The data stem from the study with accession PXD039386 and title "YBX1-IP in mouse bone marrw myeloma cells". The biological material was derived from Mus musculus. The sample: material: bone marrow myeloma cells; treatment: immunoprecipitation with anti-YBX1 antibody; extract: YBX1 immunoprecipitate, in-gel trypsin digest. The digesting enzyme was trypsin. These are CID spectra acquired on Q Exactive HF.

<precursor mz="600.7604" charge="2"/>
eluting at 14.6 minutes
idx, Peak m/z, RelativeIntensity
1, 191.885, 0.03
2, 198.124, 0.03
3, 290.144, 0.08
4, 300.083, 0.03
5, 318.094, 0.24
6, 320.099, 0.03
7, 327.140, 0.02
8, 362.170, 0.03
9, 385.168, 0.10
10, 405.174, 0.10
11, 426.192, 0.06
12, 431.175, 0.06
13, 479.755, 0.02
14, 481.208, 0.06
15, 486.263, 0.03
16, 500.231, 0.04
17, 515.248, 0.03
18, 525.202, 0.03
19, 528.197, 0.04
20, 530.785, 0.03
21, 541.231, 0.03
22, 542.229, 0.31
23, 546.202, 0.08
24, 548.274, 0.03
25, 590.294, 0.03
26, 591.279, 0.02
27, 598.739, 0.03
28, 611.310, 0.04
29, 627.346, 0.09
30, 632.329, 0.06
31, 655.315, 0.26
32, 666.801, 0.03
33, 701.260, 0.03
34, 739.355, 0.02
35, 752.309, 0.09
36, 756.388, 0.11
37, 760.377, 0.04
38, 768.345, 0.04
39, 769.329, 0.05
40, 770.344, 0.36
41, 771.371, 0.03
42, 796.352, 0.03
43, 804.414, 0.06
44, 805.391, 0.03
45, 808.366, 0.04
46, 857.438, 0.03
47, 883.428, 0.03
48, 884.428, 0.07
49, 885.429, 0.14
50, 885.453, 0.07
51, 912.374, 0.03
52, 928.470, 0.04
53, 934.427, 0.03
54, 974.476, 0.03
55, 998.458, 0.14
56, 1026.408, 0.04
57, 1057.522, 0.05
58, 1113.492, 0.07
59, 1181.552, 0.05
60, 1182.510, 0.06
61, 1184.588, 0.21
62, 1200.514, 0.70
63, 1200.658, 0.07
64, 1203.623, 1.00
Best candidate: SDDLDLHDDR
Match probability: 0.99
Mods: none; Theoretical neutral mass: 1199.5055 Da; Intensity explained: 45%; Bonds covered: 9 of 9; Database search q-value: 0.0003; Source protein: Tight junction protein 1 (Tjp1, P39447); Residues: 810-819; Peptide ends: one end was not made by the enzyme
Labelled peaks: 1200.51 is precursor; 770.34 is y(6); 542.23 is y(4); 655.32 is y(5); 318.09 is b(3); 998.46 is y(8); 405.17 is y(3); 546.20 is b(5); 290.14 is y(2); 1113.49 is y(9); 431.18 is b(4); 481.21 is int(DLHD); 1026.41 is b(9); 528.20 is b(5)-H2O; 525.20 is y(4)-NH3; 300.08 is b(3)-H2O; 796.35 is b(7); 883.43 is y(7)